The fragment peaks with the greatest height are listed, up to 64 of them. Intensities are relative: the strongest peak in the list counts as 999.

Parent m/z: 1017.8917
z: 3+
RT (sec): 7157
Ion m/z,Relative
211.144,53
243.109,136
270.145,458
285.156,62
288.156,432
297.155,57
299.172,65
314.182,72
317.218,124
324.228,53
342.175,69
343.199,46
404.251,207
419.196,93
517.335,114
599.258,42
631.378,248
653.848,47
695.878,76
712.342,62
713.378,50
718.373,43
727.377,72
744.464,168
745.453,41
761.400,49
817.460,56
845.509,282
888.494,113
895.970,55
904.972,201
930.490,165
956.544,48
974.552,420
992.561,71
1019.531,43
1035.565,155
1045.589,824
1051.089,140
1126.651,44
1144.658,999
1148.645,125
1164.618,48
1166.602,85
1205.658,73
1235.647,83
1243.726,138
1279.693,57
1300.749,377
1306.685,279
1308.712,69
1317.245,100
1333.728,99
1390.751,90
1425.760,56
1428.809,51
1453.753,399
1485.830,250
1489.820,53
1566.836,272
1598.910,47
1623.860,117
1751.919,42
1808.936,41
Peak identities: y3 +GLK (317.218) | y4 +S (404.251) | y5 +L (517.335) | y6 +N (631.378) | y7 +L (744.464) | y8 +T (845.509) | y9 +E (974.552) | y10 +A (1045.589) | y11 +V (1144.658) | y12 +V (1243.726) | y13 +G (1300.749) | y14 +Q (1428.809) | y15 +G (1485.830) | y16 +I (1598.910) | y26^2 (1317.245) | b3 +TSV (288.156) | b4 +M (419.196) | b9 (992.561) | b11 +GD (1164.618) | b12 +A (1235.647) | b13 +A (1306.685) | b13^2 (653.848) | b14 +F (1453.753) | b14^2 (727.377) | b15 +I (1566.836) | b16 +G (1623.860) | b17 +Q (1751.919) | b18 +G (1808.936) | b18^2 (904.972) | y9-18 (956.544) | y11-18 (1126.651) | b3-18 (270.145) | b14-18^2 (718.373) | b18-18^2 (895.970) | a14 (1425.760) | internal PL (211.144) | internal GQG (243.109) | internal QGV (285.156) | internal IGQ (299.172) | internal PLL (324.228) | internal GQGV (342.175)
Hits:
1) TSVMPLLIHGDAAFIGQGVVAETLNLSGLK, probability 0.99
Theoretical neutral mass: 3050.6474 Da
Precursor mass error: +1.9 ppm
Bonds covered: 20 of 29
Source protein: oxoglutarate dehydrogenase (succinyl-transferring) (sucA, Q1CZK3)
Protein positions: 364-393
Stretches of unproven order: T1-V3, P5-H9, G10-D11, G28-K30

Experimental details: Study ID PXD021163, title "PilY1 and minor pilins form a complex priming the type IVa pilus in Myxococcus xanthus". This one is from Myxococcus xanthus DK 1622. The sample: strain: DK1622 derivative. The sample was digested using trypsin. Note that the instrument was Q Exactive.